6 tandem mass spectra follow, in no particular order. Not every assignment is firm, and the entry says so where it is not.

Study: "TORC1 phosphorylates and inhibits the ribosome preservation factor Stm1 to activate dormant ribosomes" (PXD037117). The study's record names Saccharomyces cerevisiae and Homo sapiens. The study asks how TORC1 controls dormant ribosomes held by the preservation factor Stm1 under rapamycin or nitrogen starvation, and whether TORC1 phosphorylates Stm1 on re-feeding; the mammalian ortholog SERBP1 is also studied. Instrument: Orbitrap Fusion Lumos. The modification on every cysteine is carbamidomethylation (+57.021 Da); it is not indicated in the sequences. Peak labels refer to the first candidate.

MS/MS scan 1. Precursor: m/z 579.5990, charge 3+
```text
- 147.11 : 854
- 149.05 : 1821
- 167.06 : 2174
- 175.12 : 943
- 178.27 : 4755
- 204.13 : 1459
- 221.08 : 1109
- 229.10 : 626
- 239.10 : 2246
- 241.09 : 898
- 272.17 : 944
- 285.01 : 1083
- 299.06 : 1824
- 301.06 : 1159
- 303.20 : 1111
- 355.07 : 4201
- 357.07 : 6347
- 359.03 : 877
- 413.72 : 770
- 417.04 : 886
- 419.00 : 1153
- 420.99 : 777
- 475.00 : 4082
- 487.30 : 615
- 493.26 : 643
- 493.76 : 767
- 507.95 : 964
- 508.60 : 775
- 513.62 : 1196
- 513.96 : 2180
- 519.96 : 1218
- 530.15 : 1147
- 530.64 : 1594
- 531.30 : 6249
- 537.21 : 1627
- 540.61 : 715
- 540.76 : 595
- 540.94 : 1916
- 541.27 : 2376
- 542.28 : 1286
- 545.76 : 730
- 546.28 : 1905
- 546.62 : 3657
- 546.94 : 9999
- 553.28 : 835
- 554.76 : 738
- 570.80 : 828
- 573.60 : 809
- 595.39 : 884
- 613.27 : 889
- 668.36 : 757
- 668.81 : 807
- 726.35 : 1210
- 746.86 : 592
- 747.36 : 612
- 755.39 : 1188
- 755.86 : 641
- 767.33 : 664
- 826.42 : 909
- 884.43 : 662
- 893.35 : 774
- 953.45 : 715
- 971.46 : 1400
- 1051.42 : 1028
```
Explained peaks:
y1 +K	147.11
y2 +G	204.13
y3 +V	303.20
y5 +PM	531.30
y6 +H	668.36
y7 +S	755.39
y8 +A	826.42
y8++	413.72
b14++	767.33
b6-H3PO4	613.27
b7-H3PO4	726.35
b8-H2O	893.35
b9-H3PO4	884.43
b10-H3PO4	971.46
b10-H2O	1051.42
b11-H3PO4++	554.76
b13-H3PO4++	668.81
b15-H3PO4++	746.86
precursor-H3PO4+++	546.94
precursor-H2O+++	573.60
b15-H3PO4++ 13C	747.36
Leading candidate: DNARSS[+79.9663]LSASHPMVGK, toss-up; else DNARS[+79.9663]SLSASHPMVGK, long shot; else DNARSSLS[+79.9663]ASHPMVGK, long shot

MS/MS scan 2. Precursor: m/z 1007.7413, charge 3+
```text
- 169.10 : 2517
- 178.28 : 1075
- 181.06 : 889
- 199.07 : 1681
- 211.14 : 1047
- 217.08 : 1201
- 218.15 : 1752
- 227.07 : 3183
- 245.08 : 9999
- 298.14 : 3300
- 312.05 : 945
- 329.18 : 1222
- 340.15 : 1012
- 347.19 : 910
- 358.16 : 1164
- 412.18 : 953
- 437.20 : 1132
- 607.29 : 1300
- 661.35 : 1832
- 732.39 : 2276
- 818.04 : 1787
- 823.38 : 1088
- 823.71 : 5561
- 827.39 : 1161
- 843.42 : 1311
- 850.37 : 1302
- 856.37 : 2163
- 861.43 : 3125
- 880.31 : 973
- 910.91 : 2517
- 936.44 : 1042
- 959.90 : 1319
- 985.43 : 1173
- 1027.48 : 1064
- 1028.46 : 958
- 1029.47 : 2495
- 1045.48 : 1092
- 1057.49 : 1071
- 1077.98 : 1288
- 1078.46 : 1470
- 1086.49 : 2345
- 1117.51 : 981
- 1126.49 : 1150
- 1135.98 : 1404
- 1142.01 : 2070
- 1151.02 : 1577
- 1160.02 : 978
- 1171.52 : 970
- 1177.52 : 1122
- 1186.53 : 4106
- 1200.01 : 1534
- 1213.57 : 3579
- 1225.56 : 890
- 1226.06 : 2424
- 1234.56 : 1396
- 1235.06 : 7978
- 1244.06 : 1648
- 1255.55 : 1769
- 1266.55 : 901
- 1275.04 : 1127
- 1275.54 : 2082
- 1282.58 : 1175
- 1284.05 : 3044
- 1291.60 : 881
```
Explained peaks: nothing assigned
Leading candidate: no peptide assigned

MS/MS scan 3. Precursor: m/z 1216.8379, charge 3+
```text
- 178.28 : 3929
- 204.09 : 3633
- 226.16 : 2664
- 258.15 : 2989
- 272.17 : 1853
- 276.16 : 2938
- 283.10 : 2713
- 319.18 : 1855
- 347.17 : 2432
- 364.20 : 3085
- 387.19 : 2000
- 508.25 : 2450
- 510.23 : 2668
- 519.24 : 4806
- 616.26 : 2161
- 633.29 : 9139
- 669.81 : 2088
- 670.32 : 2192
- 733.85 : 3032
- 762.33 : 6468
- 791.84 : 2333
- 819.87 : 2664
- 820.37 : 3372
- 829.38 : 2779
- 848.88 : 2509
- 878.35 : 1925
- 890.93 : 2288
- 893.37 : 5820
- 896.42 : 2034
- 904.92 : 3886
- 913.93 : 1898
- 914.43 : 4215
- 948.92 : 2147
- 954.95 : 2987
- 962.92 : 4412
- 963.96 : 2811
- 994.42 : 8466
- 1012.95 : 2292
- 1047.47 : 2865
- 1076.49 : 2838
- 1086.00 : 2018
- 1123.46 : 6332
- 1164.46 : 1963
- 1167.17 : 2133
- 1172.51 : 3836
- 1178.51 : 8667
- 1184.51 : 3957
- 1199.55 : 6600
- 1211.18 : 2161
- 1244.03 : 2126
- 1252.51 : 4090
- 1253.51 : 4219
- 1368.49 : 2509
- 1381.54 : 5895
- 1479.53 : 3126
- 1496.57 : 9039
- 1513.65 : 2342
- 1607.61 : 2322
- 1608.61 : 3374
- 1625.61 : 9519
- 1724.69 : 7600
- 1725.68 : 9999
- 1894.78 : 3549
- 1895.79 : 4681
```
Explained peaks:
y2 +EK	276.16
y4 +NE	519.24
y5 +N	633.29
y6 +E	762.33
y7 +M	893.37
y8 +T	994.42
y9 +E	1123.46
y10 +E	1252.51
y11 +E	1381.54
y12 +D	1496.57
y13 +E	1625.61
y14 +V	1724.69
y16 +GI	1894.78
b13++	791.84
b17++	962.92
y2-H2O	258.15
y3-H2O	387.19
y5-NH3	616.26
y13-H2O	1607.61
b17-H3PO4++	913.93
int. PK	226.16
y10 13C	1253.51
y13-H2O 13C	1608.61
y14 13C	1725.68
y16 13C	1895.79
Leading candidate: SGSS[+79.9663]PKWTHDKYQGDGIVEDEEETMENNEEK, likely; else SGS[+79.9663]SPKWTHDKYQGDGIVEDEEETMENNEEK, long shot; else SGSSPKWT[+79.9663]HDKYQGDGIVEDEEETMENNEEK, long shot

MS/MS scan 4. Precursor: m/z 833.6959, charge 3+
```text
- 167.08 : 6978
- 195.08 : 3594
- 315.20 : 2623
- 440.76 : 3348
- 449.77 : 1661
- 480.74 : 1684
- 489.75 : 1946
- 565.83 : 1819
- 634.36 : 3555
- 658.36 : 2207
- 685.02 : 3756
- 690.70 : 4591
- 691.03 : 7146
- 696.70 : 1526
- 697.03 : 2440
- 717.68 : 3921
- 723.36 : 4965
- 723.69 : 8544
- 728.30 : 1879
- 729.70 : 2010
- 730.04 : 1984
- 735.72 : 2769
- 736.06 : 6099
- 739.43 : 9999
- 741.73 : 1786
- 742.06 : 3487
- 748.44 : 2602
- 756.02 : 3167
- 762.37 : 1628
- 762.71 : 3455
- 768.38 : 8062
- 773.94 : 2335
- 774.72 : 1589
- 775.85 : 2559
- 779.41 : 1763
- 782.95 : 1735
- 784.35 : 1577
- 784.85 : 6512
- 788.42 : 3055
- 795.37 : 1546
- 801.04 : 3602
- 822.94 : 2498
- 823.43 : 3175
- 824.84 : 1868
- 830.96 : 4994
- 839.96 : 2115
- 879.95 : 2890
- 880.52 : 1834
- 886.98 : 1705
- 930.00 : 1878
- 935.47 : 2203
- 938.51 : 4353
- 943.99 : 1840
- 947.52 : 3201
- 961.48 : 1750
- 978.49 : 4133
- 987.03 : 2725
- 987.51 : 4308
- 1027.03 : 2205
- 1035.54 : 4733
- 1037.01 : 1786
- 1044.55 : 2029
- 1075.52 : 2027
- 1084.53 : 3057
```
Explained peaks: nothing assigned
Leading candidate: not identified

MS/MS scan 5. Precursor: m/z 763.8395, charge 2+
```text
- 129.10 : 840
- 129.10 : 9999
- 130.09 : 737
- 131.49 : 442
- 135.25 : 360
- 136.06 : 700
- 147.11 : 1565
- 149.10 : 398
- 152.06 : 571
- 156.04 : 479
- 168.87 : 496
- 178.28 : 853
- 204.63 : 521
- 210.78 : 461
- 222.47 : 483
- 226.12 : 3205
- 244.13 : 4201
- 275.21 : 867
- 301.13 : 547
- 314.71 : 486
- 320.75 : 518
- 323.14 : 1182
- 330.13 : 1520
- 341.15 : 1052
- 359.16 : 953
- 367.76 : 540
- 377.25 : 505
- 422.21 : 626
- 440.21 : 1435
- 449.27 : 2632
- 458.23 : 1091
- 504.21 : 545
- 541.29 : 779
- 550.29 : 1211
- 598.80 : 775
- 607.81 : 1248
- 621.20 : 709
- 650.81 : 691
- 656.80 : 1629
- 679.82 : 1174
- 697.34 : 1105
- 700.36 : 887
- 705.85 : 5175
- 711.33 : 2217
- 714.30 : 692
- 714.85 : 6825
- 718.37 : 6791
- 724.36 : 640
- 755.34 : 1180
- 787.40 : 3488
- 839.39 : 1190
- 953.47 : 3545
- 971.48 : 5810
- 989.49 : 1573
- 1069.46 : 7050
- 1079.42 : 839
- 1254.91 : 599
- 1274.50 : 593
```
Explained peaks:
y1 +K	147.11
y2 +K	275.21
y4 +SS	449.27
y7 +PGD	718.37
y10 +PSS[+79.9663]	1069.46
y12++ +DK	656.80
y13++ +D	714.30
b3 +VDD	330.13
b4 +K	458.23
y1-H2O	129.10
y1-NH3	130.09
y7-H2O	700.36
y8-H3PO4	787.40
y10-H3PO4	971.48
y11-H3PO4++	550.29
y12-H3PO4++	607.81
b4-H2O	440.21
b7-H3PO4	711.33
precursor-H3PO4++	714.85
precursor-NH3++	755.34
int. DK	244.13
int. DDK	359.16
int. PSS[+79.9663]PGD	621.20
Leading candidate: VDDKPSS[+79.9663]PGDSSKK, near certain
Precursor error: -1.1 ppm

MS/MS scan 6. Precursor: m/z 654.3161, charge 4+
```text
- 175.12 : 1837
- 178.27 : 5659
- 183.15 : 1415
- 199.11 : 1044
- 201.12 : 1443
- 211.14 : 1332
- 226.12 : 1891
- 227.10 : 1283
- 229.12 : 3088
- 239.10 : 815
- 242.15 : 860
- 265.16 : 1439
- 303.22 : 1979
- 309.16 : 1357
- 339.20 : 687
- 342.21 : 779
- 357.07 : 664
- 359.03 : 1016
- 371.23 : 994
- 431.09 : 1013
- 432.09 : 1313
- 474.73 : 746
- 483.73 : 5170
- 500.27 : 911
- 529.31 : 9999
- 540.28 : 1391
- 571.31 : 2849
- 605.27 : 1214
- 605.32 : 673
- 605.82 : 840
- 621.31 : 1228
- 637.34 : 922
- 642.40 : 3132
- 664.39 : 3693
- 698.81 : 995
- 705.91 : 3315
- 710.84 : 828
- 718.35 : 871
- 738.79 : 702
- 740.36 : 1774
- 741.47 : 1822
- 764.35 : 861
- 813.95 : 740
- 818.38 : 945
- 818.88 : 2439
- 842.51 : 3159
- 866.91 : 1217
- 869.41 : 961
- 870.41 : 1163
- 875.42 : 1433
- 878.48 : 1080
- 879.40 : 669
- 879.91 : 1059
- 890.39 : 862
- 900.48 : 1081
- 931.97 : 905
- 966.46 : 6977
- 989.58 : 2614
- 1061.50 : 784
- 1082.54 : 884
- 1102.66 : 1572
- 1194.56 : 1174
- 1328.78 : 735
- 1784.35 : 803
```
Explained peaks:
y1 +R	175.12
y2 +K	303.22
y4 +PE	529.31
y4++	265.16
y5 +L	642.40
y6 +V	741.47
y7 +T	842.51
y8 +F	989.58
y9 +L	1102.66
y11++ +PQ	664.39
b3 +KIE	371.23
b4 +E	500.27
b5 +A	571.31
b6 +M[+15.9949]	718.35
b8 +DG	890.39
y12-H3PO4++	705.91
y14-H3PO4++	813.95
b14-H3PO4++	764.35
int. LP-CO	183.15
int. PE-CO	199.11
int. TV	201.12
int. LP	211.14
int. PQ	226.12
int. PE	227.10
int. QL	242.15
int. PQL	339.20
Leading candidate: KIEEAM[+15.9949]DGSET[+79.9663]PQLFTVLPEKR, very likely
Precursor error: -1.7 ppm